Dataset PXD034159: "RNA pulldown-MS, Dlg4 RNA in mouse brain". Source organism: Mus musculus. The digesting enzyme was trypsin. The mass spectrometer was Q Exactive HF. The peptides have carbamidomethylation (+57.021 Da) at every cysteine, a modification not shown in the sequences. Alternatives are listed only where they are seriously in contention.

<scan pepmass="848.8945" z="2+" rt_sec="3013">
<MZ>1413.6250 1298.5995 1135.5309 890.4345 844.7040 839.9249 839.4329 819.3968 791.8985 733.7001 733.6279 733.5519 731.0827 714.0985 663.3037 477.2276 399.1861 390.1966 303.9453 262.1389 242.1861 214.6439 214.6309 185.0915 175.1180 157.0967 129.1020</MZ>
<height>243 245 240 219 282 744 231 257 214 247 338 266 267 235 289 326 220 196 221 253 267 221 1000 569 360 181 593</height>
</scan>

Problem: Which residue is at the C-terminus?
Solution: Residue: lysine (K).

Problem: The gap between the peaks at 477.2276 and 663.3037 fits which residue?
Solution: Delta = 186.0761; match: tryptophan (W) (residue mass 186.0793).

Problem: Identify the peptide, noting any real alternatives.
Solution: SPVDYGTSAGVWSQDK
Certainty: 0.99

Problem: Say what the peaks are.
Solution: y2 (262.1389) | y3 (390.1966) | y4 (477.2276) | y5 (663.3037) | y7 (819.3968) | y8 (890.4345) | y11 (1135.5309) | y12 (1298.5995) | y13 (1413.6250) | b2 (185.0915) | b4 (399.1861) | y1-H2O (129.1020) | a2 (157.0967)

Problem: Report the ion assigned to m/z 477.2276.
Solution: That peak, m/z 477.2276, is y4: the last 4 residues (SQDK), charge 1+.